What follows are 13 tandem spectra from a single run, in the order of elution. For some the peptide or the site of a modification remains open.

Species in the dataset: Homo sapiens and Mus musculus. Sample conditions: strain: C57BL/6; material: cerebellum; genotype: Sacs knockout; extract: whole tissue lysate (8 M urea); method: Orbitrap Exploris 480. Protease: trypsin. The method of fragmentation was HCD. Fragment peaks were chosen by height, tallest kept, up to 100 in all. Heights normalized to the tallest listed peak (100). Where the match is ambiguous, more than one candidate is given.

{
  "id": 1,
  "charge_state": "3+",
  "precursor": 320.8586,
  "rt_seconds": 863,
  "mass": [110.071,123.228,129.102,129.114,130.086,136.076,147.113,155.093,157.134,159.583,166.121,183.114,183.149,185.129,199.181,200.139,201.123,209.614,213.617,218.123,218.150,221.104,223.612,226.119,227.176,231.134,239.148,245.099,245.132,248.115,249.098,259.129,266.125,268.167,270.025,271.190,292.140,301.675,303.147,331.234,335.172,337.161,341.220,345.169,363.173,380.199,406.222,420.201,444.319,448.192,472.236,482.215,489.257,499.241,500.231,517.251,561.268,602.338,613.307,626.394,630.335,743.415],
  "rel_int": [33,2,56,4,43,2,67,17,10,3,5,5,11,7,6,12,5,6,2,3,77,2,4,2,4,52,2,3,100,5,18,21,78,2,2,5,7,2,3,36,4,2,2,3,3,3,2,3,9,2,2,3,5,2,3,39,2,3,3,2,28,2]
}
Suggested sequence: HQPT[Dehydrated]AIIAK 0.90
Theoretical neutral mass: 959.5552 Da
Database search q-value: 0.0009
What each peak is: H immonium at 110.071 | y1-H2O+ at 129.102 | y1-NH3+ at 130.086 | y1+ at 147.113 | internal-AI-CO at 157.134 | y3++ at 166.121 | internal-AI at 185.129 | internal-II-CO at 199.181 | y2-H2O+ at 200.139 | y2-NH3+ at 201.123 | y2+ at 218.150 | b4++ at 223.612 | internal-QP at 226.119 | internal-II at 227.176 | b2-H2O+ at 248.115 | b2-NH3+ at 249.098 | b5++ at 259.129 | b2+ at 266.125 | internal-T[Dehydrated]AI at 268.167 | y3+ at 331.234 | b3-H2O+ at 345.169 | b3+ at 363.173 | y4+ at 444.319 | a5+ at 489.257 | b5-H2O+ at 499.241 | b5+ at 517.251 | a6+ at 602.338 | b6-NH3+ at 613.307 | b6+ at 630.335 | b7+ at 743.415

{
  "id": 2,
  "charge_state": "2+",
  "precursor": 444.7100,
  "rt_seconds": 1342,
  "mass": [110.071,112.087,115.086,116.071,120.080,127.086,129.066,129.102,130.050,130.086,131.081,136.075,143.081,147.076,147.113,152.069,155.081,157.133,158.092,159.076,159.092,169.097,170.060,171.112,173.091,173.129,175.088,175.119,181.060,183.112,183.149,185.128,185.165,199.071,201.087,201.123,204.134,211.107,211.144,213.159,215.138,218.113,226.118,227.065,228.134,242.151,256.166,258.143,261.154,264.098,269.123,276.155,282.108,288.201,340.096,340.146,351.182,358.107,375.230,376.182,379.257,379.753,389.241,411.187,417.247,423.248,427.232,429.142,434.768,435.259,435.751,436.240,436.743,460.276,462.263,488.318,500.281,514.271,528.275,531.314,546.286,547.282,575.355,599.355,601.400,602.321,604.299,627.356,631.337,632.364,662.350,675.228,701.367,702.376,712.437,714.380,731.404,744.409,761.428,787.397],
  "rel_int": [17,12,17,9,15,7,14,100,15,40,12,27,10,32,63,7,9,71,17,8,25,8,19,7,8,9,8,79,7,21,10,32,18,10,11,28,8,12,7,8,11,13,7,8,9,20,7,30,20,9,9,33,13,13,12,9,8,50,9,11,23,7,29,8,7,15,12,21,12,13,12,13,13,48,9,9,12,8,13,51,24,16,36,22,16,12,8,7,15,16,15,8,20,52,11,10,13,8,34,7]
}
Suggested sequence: ED[Dehydrated]MAALEK 0.45 / E[Dehydrated]DMAALEK 0.40
The peaks do not settle the modification site.
What each peak is for the first candidate: y1-H2O+ at 129.102 | y1-NH3+ at 130.086 | y1+ at 147.113 | a2+ at 199.071 | b2+ at 227.065 | internal-AAL at 256.166 | y2-H2O+ at 258.143 | y2+ at 276.155 | b3-H2O+ at 340.096 | b3+ at 358.107 | y3+ at 389.241 | b4+ at 429.142 | y4+ at 460.276 | y5+ at 531.314 | y6+ at 662.350

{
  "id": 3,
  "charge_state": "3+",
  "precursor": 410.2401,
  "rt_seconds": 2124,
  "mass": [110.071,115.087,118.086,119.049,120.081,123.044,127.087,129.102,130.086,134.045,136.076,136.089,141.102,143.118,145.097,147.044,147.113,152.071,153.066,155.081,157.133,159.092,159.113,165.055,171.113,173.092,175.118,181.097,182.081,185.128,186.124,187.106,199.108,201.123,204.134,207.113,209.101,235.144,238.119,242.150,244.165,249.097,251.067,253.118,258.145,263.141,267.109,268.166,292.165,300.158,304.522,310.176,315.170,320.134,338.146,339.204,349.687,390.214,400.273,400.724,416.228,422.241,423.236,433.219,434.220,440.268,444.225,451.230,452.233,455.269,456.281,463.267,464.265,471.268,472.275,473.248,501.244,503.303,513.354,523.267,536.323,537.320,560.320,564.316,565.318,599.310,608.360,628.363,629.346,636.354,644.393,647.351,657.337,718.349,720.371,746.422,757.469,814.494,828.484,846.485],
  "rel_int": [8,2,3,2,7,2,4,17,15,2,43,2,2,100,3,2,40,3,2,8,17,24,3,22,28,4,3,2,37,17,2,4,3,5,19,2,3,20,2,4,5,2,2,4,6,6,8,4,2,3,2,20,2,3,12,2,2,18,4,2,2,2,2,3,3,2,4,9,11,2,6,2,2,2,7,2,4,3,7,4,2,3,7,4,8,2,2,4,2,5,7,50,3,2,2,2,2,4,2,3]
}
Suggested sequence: no peptide assigned

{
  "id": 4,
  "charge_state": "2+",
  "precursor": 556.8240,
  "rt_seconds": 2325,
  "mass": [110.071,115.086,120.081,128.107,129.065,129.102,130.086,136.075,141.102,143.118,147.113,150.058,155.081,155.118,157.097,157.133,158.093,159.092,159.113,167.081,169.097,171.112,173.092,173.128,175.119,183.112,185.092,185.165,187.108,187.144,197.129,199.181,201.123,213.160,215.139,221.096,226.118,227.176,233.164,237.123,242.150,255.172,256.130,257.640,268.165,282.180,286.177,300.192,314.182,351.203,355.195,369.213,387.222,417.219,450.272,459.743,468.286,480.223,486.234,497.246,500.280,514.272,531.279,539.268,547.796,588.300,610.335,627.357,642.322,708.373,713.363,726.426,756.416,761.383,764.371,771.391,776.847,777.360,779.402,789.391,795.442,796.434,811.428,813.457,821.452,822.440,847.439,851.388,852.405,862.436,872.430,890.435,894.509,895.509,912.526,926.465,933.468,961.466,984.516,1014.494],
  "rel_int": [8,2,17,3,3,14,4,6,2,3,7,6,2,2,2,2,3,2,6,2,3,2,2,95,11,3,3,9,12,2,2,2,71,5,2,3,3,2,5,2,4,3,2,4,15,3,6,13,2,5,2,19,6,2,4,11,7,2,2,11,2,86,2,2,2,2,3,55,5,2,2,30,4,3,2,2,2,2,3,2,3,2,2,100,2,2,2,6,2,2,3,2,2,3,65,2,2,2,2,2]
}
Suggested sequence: SIVSVLPQNR 0.99
Theoretical neutral mass: 1111.6350 Da
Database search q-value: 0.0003
What each peak is: y1-NH3+ at 158.093 | internal-VS-CO at 159.113 | internal-VS-H2O at 169.097 | a2+ at 173.128 | y1+ at 175.119 | b2-H2O+ at 183.112 | internal-IV-CO at 185.165 | internal-VS at 187.108 | b2+ at 201.123 | internal-IV at 213.160 | internal-PQ at 226.118 | internal-VSV-H2O at 268.165 | b3-H2O+ at 282.180 | internal-VSV at 286.177 | b3+ at 300.192 | y5++ at 314.182 | b4-H2O+ at 369.213 | b4+ at 387.222 | y3+ at 417.219 | b5-H2O+ at 468.286 | y4-NH3+ at 497.246 | y4+ at 514.272 | y5-NH3+ at 610.335 | y5+ at 627.357 | y6+ at 726.426 | y7-H2O+ at 795.442 | y7-NH3+ at 796.434 | y7+ at 813.457 | y8-H2O+ at 894.509 | y8+ at 912.526

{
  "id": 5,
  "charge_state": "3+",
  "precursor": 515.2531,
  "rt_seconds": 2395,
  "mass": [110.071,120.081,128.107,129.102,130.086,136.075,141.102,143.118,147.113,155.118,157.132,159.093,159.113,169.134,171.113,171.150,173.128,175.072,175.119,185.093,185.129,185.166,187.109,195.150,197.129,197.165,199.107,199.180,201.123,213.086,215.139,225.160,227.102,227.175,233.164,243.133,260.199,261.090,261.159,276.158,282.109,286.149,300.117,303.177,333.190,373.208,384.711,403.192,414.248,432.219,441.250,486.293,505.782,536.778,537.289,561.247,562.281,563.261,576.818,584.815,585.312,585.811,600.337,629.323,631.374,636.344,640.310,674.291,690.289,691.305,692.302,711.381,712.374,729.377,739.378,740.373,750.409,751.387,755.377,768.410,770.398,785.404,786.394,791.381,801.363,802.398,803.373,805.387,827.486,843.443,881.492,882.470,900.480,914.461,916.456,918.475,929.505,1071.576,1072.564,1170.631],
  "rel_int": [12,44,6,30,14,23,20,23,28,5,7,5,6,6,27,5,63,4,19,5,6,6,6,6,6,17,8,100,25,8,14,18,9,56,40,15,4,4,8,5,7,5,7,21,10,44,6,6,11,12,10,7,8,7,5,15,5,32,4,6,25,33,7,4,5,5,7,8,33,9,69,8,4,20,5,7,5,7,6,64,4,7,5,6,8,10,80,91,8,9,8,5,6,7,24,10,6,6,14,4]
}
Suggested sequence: SIDSPDSLENIPEK 0.90
Theoretical neutral mass: 1542.7413 Da
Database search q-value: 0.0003
What each peak is: y1-H2O+ at 129.102 | y1-NH3+ at 130.086 | y1+ at 147.113 | a2+ at 173.128 | y3++ at 187.109 | b2+ at 201.123 | y2+ at 276.158 | y3+ at 373.208 | y4+ at 486.293 | y10-H2O++ at 562.281 | y5+ at 600.337 | y6+ at 729.377 | y8+ at 929.505

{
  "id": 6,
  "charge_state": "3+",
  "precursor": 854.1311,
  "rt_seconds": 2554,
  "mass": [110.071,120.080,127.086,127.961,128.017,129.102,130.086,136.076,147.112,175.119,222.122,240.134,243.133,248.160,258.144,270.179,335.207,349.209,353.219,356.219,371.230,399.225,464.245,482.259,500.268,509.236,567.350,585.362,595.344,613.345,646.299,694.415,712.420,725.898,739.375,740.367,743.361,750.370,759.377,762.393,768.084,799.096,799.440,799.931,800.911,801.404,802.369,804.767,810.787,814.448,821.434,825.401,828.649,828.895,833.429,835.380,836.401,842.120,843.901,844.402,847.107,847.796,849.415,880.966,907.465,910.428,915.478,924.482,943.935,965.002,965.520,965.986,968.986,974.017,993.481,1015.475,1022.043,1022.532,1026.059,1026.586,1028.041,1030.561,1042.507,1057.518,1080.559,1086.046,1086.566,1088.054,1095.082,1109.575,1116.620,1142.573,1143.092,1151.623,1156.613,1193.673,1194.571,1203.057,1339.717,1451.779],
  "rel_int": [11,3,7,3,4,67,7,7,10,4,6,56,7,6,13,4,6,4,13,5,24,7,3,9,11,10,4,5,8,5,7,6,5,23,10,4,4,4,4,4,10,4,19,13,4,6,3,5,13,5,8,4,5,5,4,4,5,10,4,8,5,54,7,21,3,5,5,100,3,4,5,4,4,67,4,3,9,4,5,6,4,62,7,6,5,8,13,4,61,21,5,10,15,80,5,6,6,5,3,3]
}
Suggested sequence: EKLELVSYFGKRPPGVLHC[Carbamidomethyl]TTK as its M+1 isotope 0.99
Theoretical neutral mass: 2558.3679 Da
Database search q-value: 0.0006
What each peak is: H immonium at 110.071 | F immonium at 120.080 | y1-H2O+ at 129.102 | y1-NH3+ at 130.086 | Y immonium at 136.076 | y1+ at 147.112 | b2-H2O+ at 240.134 | internal-LE at 243.133 | y2+ at 248.160 | b2+ at 258.144 | internal-GVL at 270.179 | y3+ at 349.209 | b3-H2O+ at 353.219 | internal-LEL at 356.219 | b3+ at 371.230 | b4-H2O+ at 482.259 | b4+ at 500.268 | y4+ at 509.236 | a5+ at 585.362 | b5-H2O+ at 595.344 | b5+ at 613.345 | y5+ at 646.299 | b6-H2O+ at 694.415 | b6+ at 712.420 | b12++ at 725.898 | y6+ at 759.377 | y20+++ at 768.084 | y14++ at 799.440 | b14-NH3++ at 814.448 | prec-H2O+++ at 847.796 | y15++ at 880.966 | y8+ at 915.478 | y16++ at 924.482 | y17-H2O++ at 965.002 | y17-NH3++ at 965.520 | y17++ at 974.017 | y18-NH3++ at 1022.043 | b18++ at 1026.059 | y18++ at 1030.561 | y19-NH3++ at 1086.566 | y19++ at 1095.082 | b9+ at 1109.575 | y20-NH3++ at 1143.092 | y20++ at 1151.623 | b20++ at 1156.613

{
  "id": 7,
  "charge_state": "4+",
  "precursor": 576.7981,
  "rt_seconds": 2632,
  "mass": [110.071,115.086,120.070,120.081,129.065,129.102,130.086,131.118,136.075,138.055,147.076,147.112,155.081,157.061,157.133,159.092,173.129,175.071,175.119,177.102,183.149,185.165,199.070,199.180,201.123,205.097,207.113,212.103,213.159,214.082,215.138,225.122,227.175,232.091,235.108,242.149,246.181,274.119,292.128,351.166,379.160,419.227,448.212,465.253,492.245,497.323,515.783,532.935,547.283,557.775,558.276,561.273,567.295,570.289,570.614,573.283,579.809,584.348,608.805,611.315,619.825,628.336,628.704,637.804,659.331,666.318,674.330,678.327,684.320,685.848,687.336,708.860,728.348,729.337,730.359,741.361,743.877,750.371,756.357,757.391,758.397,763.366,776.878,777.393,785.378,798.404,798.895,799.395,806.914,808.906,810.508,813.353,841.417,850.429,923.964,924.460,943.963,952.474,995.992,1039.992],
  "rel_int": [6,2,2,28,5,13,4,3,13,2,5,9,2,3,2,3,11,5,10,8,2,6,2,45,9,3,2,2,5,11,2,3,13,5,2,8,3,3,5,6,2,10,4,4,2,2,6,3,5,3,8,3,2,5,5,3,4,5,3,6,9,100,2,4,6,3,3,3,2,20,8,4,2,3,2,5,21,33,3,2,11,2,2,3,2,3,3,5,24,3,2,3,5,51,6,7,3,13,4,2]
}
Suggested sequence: LLSSGFSLEDPQTHANRIYR 0.99
Theoretical neutral mass: 2303.1658 Da
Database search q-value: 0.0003
What each peak is: H immonium at 110.071 | F immonium at 120.081 | Y immonium at 136.075 | internal-SS-CO at 147.076 | internal-SS-H2O at 157.061 | internal-LS-CO at 173.129 | internal-SS at 175.071 | y1+ at 175.119 | internal-GF-CO at 177.102 | a2+ at 199.180 | internal-LS at 201.123 | internal-GF at 205.097 | internal-FS-CO at 207.113 | internal-SSG-H2O at 214.082 | b2+ at 227.175 | internal-SSG at 232.091 | internal-FS at 235.108 | internal-SGF-H2O at 274.119 | internal-SGF at 292.128 | internal-SSGF at 379.160 | y10+++ at 419.227 | y7++ at 465.253 | y8++ at 515.783 | y9++ at 579.809 | y10-NH3++ at 619.825 | y10++ at 628.336 | y11++ at 685.848 | y12-H2O++ at 741.361 | y12++ at 750.371 | y13-NH3++ at 798.404 | y13++ at 806.914 | y14-H2O++ at 841.417 | y14++ at 850.429 | y15++ at 923.964 | y15++ M+1 at 924.460 | y16-NH3++ at 943.963 | y16++ at 952.474 | y17++ at 995.992

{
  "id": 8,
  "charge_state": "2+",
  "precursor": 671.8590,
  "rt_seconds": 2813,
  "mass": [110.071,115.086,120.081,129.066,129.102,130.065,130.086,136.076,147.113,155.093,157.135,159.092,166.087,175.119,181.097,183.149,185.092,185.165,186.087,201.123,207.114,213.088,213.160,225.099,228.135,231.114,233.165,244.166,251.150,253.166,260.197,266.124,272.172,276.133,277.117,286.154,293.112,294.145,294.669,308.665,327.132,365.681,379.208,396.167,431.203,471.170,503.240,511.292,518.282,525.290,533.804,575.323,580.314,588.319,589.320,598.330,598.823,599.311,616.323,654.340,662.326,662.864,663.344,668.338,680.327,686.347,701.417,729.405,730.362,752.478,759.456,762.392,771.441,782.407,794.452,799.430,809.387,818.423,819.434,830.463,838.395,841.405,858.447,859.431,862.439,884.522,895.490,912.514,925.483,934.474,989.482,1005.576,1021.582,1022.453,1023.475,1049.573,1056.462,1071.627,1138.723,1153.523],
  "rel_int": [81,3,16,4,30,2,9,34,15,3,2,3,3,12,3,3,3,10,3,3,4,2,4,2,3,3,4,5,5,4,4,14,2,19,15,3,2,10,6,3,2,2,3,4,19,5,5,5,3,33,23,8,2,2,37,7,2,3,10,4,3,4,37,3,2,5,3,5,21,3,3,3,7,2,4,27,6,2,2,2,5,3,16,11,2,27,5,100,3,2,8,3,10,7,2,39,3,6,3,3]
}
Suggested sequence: RLEEASLLHQF 0.99
Theoretical neutral mass: 1341.7041 Da
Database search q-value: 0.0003
What each peak is: H immonium at 110.071 | F immonium at 120.081 | y1+ at 166.087 | internal-SL at 201.123 | internal-LH at 251.150 | b2-NH3+ at 253.166 | internal-HQ at 266.124 | y2-H2O+ at 276.133 | y2-NH3+ at 277.117 | y2+ at 294.145 | internal-LHQ at 379.208 | y3+ at 431.203 | b9++ at 525.290 | b10-H2O++ at 580.314 | b10++ at 589.320 | b5+ at 599.311 | prec-NH3++ at 663.344 | b6-H2O+ at 668.338 | b6+ at 686.347 | b7-NH3+ at 782.407 | b7+ at 799.430 | a8+ at 884.522 | b8-NH3+ at 895.490 | b8+ at 912.514 | a9+ at 1021.582 | b9+ at 1049.573

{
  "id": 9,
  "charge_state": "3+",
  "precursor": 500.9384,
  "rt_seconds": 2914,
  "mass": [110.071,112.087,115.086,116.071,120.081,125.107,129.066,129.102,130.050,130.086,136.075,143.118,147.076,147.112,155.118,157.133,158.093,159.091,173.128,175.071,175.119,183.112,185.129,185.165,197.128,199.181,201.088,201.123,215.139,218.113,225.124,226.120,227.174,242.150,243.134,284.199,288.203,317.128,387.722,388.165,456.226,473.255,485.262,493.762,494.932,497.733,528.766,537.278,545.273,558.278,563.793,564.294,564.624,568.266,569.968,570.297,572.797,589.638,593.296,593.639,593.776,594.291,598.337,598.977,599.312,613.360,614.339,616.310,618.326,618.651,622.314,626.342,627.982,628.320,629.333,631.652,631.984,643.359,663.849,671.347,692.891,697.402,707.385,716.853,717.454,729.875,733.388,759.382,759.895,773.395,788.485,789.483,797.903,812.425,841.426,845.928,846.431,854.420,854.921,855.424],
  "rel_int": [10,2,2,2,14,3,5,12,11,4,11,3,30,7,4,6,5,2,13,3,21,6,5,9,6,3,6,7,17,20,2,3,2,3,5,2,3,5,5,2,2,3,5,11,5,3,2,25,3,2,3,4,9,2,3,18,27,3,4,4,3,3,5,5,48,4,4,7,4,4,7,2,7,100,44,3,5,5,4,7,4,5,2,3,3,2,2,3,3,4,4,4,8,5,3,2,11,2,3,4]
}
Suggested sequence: EILASPDRLWGSR as its M+1 isotope 0.99
Theoretical neutral mass: 1498.7892 Da
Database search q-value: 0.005
What each peak is: R-NH3 immonium at 112.087 | y1-NH3+ at 158.093 | W immonium at 159.091 | y1+ at 175.119 | a2+ at 215.139 | b2-H2O+ at 225.124 | b2+ at 243.134 | y6++ at 387.722 | y8++ at 493.762 | prec-NH3+++ at 494.932 | y9-NH3++ at 528.766 | y9++ at 537.278 | y10-H2O++ at 563.793 | y10-H2O++ M+1 at 564.294 | y10++ at 572.797 | y11++ at 629.333

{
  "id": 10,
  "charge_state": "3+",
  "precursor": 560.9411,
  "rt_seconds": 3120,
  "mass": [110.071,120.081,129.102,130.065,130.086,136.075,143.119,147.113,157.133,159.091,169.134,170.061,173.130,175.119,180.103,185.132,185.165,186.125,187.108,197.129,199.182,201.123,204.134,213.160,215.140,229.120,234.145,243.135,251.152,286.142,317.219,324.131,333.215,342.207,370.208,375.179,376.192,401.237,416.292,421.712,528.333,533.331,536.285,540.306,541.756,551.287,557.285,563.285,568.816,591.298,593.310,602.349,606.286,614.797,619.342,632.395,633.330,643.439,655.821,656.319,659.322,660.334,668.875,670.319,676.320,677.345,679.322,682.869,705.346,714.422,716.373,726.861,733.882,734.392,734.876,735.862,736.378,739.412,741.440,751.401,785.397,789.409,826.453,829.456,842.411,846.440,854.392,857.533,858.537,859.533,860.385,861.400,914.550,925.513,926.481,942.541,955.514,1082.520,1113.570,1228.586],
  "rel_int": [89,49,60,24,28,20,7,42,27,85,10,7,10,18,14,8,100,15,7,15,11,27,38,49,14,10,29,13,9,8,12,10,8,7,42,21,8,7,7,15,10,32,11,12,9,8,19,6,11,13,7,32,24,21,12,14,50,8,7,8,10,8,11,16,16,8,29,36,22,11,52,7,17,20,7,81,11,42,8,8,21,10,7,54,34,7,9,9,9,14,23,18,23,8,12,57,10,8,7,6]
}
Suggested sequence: ALWEVEVVQHDPCR 0.45
What each peak is: H immonium at 110.071 | a2+ at 157.133 | W immonium at 159.091 | y1+ at 175.119 | b2+ at 185.132 | y3+ at 375.179 | y9++ at 541.756 | y10++ at 591.298 | y11++ at 655.821 | y11++ M+1 at 656.319 | y7+ at 854.392 | b8+ at 926.481 | y9+ at 1082.520

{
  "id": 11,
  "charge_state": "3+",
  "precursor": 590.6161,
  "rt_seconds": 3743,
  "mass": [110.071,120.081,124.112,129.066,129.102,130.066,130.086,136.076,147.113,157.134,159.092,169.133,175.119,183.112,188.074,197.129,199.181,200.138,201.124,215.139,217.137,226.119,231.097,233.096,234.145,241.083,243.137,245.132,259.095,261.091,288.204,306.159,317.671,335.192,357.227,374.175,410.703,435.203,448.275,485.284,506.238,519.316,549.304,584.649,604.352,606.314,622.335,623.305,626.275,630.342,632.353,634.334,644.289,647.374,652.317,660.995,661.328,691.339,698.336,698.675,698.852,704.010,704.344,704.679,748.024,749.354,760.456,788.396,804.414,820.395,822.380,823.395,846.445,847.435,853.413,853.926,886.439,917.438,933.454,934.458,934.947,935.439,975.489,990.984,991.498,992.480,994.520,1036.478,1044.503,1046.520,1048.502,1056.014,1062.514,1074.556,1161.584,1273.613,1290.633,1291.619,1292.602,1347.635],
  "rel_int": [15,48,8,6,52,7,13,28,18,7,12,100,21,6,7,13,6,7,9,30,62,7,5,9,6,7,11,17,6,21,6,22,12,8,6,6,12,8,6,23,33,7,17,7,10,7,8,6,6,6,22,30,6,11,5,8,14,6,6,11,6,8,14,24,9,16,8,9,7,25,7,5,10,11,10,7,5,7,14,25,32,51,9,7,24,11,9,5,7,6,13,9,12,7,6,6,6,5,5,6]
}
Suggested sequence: EELSNAMSM[Oxidation]IQAITSK as its M+1 isotope 0.75 / EELSNAM[Oxidation]SMIQAITSK as its M+1 isotope 0.05
The peaks do not settle the modification site.
What each peak is for the first candidate: y1-H2O+ at 129.102 | y1-NH3+ at 130.086 | y1+ at 147.113 | y3-H2O++ at 159.092 | a2+ at 231.097 | y2+ at 234.145 | b2-H2O+ at 241.083 | b2+ at 259.095 | y3+ at 335.192 | y4+ at 448.275 | y5+ at 519.316 | b6-H2O+ at 626.275 | y6-NH3+ at 630.342 | b6+ at 644.289 | y6+ at 647.374 | y7+ at 760.456 | y15++ at 820.395 | y9+ at 994.520

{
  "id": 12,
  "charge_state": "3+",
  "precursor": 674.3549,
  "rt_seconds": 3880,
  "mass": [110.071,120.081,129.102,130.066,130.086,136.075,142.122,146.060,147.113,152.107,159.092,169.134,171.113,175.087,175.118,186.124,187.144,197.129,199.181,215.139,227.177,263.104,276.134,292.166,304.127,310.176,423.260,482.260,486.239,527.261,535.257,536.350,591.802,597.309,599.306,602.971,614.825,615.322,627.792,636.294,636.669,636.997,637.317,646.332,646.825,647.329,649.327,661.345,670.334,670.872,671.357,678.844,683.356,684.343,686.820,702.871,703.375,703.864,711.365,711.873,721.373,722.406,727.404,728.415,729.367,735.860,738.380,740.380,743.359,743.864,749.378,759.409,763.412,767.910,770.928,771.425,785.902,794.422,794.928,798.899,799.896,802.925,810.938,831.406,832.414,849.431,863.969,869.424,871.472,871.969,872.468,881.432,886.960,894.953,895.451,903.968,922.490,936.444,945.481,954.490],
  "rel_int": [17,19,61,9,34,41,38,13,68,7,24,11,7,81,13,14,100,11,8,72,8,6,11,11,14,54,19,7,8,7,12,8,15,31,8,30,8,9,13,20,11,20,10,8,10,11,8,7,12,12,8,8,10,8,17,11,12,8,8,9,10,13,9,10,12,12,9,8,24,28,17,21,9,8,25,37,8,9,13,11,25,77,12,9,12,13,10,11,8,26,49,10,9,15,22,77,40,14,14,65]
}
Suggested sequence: ITW[Oxidation]SIIREHM[Oxidation]GEILYK 0.65 / ITW[Oxidation]SIIREH[Oxidation]MGEILYK 0.10
The peaks do not settle the modification site.
What each peak is for the first candidate: H immonium at 110.071 | y1-H2O+ at 129.102 | y1-NH3+ at 130.086 | Y immonium at 136.075 | y1+ at 147.113 | W immonium at 159.092 | a2+ at 187.144 | b2-H2O+ at 197.129 | internal-II-CO at 199.181 | b2+ at 215.139 | internal-II at 227.177 | internal-TW[Oxidation]-CO at 276.134 | y2-H2O+ at 292.166 | internal-TW[Oxidation] at 304.127 | y2+ at 310.176 | y3+ at 423.260 | b4-H2O+ at 486.239 | y4+ at 536.350 | y10-H2O++ at 637.317 | y10++ at 646.332 | b11-NH3++ at 670.334 | y11-CH4SO++ at 670.872 | b11++ at 678.844 | y11++ at 702.871 | y11++ M+1 at 703.375 | y6+ at 722.406 | b12++ at 743.359 | b12++ M+1 at 743.864 | y12++ at 759.409 | y13-CH4SO++ at 770.928 | y13-CH4SO++ M+1 at 771.425 | y13-NH3++ at 794.422 | y13-NH3++ M+1 at 794.928 | b13++ at 799.896 | y13++ at 802.925 | y14-CH4SO++ at 871.969 | y14-CH4SO++ M+1 at 872.468 | y14-H2O++ at 894.953 | y14-NH3++ at 895.451 | y14++ at 903.968 | y15-CH4SO++ at 922.490 | y15-H2O++ at 945.481 | y15++ at 954.490

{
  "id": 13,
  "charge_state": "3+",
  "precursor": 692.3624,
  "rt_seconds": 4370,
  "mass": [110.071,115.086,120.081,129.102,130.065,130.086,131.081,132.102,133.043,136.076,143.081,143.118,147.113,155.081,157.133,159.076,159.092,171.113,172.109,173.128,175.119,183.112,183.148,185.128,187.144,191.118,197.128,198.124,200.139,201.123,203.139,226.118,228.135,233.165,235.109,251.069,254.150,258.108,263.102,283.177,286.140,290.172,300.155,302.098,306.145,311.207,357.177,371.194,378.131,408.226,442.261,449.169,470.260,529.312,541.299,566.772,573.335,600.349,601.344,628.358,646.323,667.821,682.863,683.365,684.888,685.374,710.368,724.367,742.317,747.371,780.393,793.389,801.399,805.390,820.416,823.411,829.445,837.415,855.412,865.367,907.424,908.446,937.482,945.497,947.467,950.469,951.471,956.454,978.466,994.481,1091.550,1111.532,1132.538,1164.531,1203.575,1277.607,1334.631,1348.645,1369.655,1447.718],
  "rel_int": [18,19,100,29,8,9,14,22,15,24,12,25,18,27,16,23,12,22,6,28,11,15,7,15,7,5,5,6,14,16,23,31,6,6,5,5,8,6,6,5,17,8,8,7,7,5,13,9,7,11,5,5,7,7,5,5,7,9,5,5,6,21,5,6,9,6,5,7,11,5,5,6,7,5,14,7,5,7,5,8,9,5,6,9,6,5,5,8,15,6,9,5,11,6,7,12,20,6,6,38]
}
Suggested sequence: VADALANAAGHLDDLPGALSAL 0.99
Theoretical neutral mass: 2074.0695 Da
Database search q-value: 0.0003
What each peak is: H immonium at 110.071 | y1+ at 132.102 | a2+ at 143.118 | b2+ at 171.113 | y2-H2O+ at 185.128 | y2+ at 203.139 | internal-PGA at 226.118 | internal-ADA at 258.108 | b3+ at 286.140 | y3+ at 290.172 | internal-DAL at 300.155 | b4+ at 357.177 | internal-ADAL at 371.194 | b5+ at 470.260 | b6+ at 541.299 | b14++ at 667.821 | b15++ at 724.367 | b9-NH3+ at 780.393 | b17++ at 801.399 | b10-NH3+ at 837.415 | b14+ at 1334.631 | b15+ at 1447.718